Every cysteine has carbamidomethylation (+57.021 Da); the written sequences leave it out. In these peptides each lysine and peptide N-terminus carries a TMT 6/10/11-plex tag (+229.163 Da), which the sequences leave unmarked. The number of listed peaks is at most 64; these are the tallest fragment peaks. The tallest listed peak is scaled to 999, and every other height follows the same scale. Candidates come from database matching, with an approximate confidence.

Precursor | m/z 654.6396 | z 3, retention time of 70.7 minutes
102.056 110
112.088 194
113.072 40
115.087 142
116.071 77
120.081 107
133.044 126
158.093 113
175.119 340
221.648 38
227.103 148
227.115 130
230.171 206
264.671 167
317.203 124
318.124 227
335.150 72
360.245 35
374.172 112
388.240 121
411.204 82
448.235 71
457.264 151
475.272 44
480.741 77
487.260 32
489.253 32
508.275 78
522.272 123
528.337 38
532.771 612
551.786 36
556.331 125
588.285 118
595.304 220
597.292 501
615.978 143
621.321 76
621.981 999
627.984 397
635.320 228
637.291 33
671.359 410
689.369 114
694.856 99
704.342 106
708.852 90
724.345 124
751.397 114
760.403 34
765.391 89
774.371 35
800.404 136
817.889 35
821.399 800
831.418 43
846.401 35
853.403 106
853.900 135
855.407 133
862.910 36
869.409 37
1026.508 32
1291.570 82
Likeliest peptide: SAS(ph)VDESRPEFICR - near certain
Formula: C76[13C]4H130N22[15N]O30PS
Theoretical neutral mass: 1960.8917 Da
Precursor error: +2.7 ppm
Explained intensity: 75%
Bond coverage: 12 of 13
Organism: Mus musculus
Residues whose order the peaks leave open: V4-D5
Assignments:
102.056 110 immonium E
112.088 194 immonium R-NH3
113.072 40 ?
115.087 142 ?
116.071 77 ?
120.081 107 immonium F
133.044 126 immonium C(cam)
158.093 113 y1-NH3
175.119 340 y1
221.648 38 ?
227.103 148 internal PE
227.115 130 ?
230.171 206 whole tag
264.671 167 ?
317.203 124 b1
318.124 227 y2-NH3
335.150 72 y2
360.245 35 a2
374.172 112 internal PEF
388.240 121 b2
411.204 82 y6^2
448.235 71 y3
457.264 151 b3-H3PO4
475.272 44 ?
480.741 77 y7-NH3^2
487.260 32 internal PEFI
489.253 32 y7^2
508.275 78 ?
522.272 123 b8-H3PO4^2
528.337 38 ?
532.771 612 y8^2
551.786 36 ?
556.331 125 b4-H3PO4
588.285 118 y9-H2O^2
595.304 220 y4
597.292 501 y9^2
615.978 143 ?
621.321 76 ?
621.981 999 precursor-H3PO4^3
627.984 397 ?
635.320 228 b10-H3PO4^2
637.291 33 ?
671.359 410 b5-H3PO4
689.369 114 ?
694.856 99 ?
704.342 106 y11^2
708.852 90 b11-H3PO4^2
724.345 124 y5
751.397 114 ?
760.403 34 ?
765.391 89 b12-H3PO4^2
774.371 35 y13-H3PO4^2
800.404 136 b6-H3PO4
817.889 35 ?
821.399 800 y6
831.418 43 ?
846.401 35 ?
853.403 106 ?
853.900 135 ?
855.407 133 ?
862.910 36 ?
869.409 37 ?
1026.508 32 ?
1291.570 82 y10-NH3

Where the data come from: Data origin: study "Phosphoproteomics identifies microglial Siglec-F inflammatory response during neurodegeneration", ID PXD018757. The material is from Mus musculus. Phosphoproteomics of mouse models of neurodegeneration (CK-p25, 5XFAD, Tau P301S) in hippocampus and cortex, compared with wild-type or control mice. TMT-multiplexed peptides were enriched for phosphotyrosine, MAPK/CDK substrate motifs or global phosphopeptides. Sample conditions: method: TMT labelled, phosphopeptide enrichment, LC-MS/MS. Protease for the digest: trypsin. Fragmentation was done with HCD.